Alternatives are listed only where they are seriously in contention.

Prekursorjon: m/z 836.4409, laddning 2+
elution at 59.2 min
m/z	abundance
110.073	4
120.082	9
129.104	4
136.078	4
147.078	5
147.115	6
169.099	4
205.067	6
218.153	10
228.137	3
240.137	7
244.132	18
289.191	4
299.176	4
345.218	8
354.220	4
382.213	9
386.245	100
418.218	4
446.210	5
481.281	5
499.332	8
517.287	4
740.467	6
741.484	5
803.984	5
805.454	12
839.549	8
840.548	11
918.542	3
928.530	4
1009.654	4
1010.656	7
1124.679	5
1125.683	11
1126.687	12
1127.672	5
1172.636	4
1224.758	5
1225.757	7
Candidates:
- YGIM[+15.9949]SWIPSYLPTK: good, 90%
PTMs: oxidation on M4 | Elemental formula: C80H118N16O21S | Monoisotopic mass: 1670.8378 Da | Precursor mass error: +17.6 ppm | Share of listed intensity explained: 11% | Backbone bonds with an ion: 4 of 13 | From protein: MFS transporter (KIJ07_04690, A0ABS7V2V4) | Order not shown by the fragments: Y1-W6, P8-L11, P12-T13
Annotation:
- 129.104: y1-H2O
- 136.078: immonium Y
- 147.115: y1
- 345.218: y3
- 805.454: y7
- 918.542: y8

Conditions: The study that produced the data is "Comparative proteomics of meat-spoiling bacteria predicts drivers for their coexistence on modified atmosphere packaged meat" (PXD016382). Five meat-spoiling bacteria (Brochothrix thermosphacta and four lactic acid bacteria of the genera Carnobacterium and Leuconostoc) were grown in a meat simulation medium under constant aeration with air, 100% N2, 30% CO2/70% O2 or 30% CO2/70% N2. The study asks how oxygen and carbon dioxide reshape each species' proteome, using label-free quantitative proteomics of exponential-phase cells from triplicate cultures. Sample details: material: bacterial cells; medium: meat simulation medium; time: exponential growth phase. Proteolysis was carried out with trypsin. Fragmentation by HCD; spectra measured on Q Exactive HF-X.